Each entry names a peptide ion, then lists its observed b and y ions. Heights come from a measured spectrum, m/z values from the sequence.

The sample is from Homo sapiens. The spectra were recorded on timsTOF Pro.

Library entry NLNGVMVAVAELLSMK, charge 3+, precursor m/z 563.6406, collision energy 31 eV
mass 278.153, int 100, ion y2 / mass 365.185, int 57, ion y3 / mass 478.269, int 38, ion y4 / mass 498.267, int 46, ion b5 / mass 591.353, int 47, ion y5
mass 629.308, int 29, ion b6 / mass 791.433, int 16, ion y7 / mass 799.413, int 60, ion b8

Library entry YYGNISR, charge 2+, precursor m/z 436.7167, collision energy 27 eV
mass 262.151, int 26, ion y2 / mass 327.134, int 13, ion b2 / mass 375.235, int 8, ion y3 / mass 384.155, int 12, ion b3 / mass 489.278, int 25, ion y4
mass 546.299, int 100, ion y5 / mass 709.363, int 33, ion y6

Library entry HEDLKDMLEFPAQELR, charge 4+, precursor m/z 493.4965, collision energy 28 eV
mass 267.109, int 43, ion b2 / mass 288.203, int 51, ion y2 / mass 357.201, int 68, ion y6²⁺ / mass 382.136, int 59, ion b3 / mass 417.246, int 38, ion y3
mass 435.195, int 23, ion b7²⁺ / mass 491.737, int 35, ion b8²⁺ / mass 495.220, int 36, ion b4 / mass 495.256, int 62, ion y8²⁺ / mass 545.304, int 100, ion y4
mass 556.258, int 42, ion b9²⁺ / mass 616.341, int 47, ion y5 / mass 617.318, int 40, ion y10²⁺ / mass 623.315, int 30, ion b5 / mass 629.792, int 48, ion b10²⁺
mass 713.394, int 55, ion y6 / mass 713.837, int 21, ion b12²⁺ / mass 738.342, int 24, ion b6 / mass 842.388, int 28, ion b14²⁺ / mass 869.382, int 19, ion b7

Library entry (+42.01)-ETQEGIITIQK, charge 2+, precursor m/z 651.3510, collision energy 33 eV
mass 273.108, int 67, ion b2 / mass 275.171, int 55, ion y2 / mass 401.167, int 70, ion b3 / mass 489.303, int 7, ion y4 / mass 813.399, int 18, ion b7
mass 1027.531, int 40, ion b9 / mass 1155.589, int 100, ion b10

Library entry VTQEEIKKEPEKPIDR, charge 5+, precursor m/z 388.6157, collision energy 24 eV
mass 250.645, int 47, ion y4²⁺ / mass 379.214, int 17, ion y6²⁺ / mass 403.230, int 28, ion y3 / mass 427.740, int 70, ion y7²⁺ / mass 500.283, int 100, ion y4
mass 620.356, int 61, ion y10²⁺ / mass 628.378, int 36, ion y5 / mass 757.420, int 48, ion y6

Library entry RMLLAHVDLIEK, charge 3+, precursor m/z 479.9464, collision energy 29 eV
mass 201.120, int 12, ion b3²⁺ / mass 276.155, int 14, ion y2 / mass 288.149, int 18, ion b2 / mass 361.710, int 34, ion b6²⁺ / mass 389.239, int 29, ion y3
mass 401.233, int 13, ion b3 / mass 411.244, int 29, ion b7²⁺ / mass 427.243, int 20, ion y7²⁺ / mass 468.758, int 35, ion b8²⁺ / mass 502.324, int 13, ion y4
mass 514.317, int 16, ion b4 / mass 525.300, int 31, ion b9²⁺ / mass 581.842, int 18, ion b10²⁺ / mass 585.354, int 100, ion b5 / mass 617.350, int 13, ion y5
mass 646.363, int 27, ion b11²⁺ / mass 716.419, int 11, ion y6 / mass 722.413, int 26, ion b6 / mass 821.481, int 10, ion b7 / mass 924.515, int 12, ion y8
mass 936.508, int 15, ion b8 / mass 1049.592, int 12, ion b9

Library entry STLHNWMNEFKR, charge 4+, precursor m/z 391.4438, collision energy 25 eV
mass 303.214, int 68, ion y2 / mass 450.282, int 51, ion y3 / mass 579.325, int 43, ion y4 / mass 693.368, int 100, ion y5 / mass 739.352, int 66, ion b6
mass 1010.488, int 49, ion y7 / mass 1124.531, int 33, ion y8